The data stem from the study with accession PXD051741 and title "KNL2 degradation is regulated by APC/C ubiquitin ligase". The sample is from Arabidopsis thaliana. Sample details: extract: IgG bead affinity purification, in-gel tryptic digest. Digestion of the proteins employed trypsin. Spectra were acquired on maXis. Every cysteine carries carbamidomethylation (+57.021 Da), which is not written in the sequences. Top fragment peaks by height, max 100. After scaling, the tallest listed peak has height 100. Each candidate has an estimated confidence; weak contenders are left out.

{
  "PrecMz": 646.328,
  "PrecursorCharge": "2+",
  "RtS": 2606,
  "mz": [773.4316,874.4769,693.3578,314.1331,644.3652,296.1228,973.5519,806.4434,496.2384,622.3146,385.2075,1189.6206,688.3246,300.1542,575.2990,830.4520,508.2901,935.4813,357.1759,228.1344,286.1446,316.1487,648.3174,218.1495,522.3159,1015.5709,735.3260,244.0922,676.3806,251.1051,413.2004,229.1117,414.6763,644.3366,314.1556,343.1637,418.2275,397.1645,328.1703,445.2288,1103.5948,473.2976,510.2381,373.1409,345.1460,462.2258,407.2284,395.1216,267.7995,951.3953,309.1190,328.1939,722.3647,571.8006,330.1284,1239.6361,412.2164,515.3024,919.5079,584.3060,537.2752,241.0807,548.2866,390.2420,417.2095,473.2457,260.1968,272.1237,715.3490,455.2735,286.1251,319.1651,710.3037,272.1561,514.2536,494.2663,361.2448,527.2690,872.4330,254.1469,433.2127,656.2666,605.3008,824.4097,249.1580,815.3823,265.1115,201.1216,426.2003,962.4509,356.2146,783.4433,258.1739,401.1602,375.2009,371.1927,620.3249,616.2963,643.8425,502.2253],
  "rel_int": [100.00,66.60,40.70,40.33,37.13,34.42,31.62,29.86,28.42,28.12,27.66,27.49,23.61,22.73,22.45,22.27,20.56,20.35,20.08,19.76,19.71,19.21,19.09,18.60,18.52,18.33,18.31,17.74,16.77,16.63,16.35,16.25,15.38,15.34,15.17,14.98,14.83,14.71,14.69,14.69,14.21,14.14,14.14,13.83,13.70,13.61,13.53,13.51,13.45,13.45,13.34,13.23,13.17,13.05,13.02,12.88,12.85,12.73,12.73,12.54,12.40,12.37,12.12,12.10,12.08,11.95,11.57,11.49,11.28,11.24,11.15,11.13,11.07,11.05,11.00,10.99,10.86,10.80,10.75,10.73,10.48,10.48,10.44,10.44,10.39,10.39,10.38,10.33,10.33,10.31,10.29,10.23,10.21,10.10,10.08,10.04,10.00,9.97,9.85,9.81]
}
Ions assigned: {"218.1495": "y2", "622.3146": "y6", "693.3578": "y7", "806.4434": "y8", "935.4813": "y9", "228.1344": "b2", "357.1759": "b3", "201.1216": "y2-NH3", "316.1487": "y3-NH3", "462.2258": "y4-H2O", "605.3008": "y6-NH3"}
Peptide: INEELAAAFDAK
Match probability: 0.90
Other contenders: none found
Modifications: none
Formula: C57H90N14O20
Theoretical neutral mass: 1290.6456 Da
Matched intensity: 14%
Bonds covered: 6 of 11
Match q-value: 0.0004
Measured neutral mass: 1290.641 Da